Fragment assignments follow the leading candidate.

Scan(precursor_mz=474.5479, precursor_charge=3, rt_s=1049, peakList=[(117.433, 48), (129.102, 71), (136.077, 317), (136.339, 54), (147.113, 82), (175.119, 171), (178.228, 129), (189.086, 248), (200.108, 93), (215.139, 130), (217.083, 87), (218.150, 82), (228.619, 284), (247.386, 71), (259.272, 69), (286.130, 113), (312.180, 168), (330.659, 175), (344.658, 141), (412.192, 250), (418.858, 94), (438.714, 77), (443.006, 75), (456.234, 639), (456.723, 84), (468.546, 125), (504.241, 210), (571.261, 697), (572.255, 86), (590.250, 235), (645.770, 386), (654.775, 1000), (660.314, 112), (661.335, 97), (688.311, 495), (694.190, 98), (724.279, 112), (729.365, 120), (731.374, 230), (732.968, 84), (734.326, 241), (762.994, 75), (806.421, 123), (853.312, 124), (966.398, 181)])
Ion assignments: y1 +R 175.119 | y2 +H 312.180 | y3++ +S 200.108 | y4 +G 456.234 | y4++ 228.619 | y5 +D 571.261 | y5++ 286.130 | y6 +Y 734.326 | y9++ +RC[Carbamidomethyl]E 590.250 | y10++ +E 654.775 | b5 688.311 | b5++ 344.658 | b7 +YD 966.398 | y10-H2O++ 645.770 | a2 215.139 | a5 660.314 | prec-H2O+++ 468.546 | immonium Y 136.077
Likeliest peptide: IERC[Carbamidomethyl]EYDGSHR - 0.99
PTMs: carbamidomethylation on C4; Elemental formula: C57H88N20O21S; Monoisotopic mass: 1420.6154 Da; Precursor error: +4.6 ppm; Matched intensity: 64%; Backbone bonds with an ion: 8 of 10; Protein: Prolow-density lipoprotein receptor-related protein 1 (Lrp1, Q91ZX7); Protein positions: 2402-2412; Measured neutral mass: 1420.622 Da; Residues whose order the peaks leave open: R3-E5

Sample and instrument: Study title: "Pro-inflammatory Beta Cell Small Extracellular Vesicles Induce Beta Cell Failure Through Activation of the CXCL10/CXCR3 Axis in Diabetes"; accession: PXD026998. Derived from Mus musculus. Experimental condition: strain: MIN6; material: small extracellular vesicles from beta cells; treatment: pro-inflammatory cytokines. Proteolytic enzyme: trypsin. Instrument used: Orbitrap Fusion Lumos. Fragmentation used: HCD.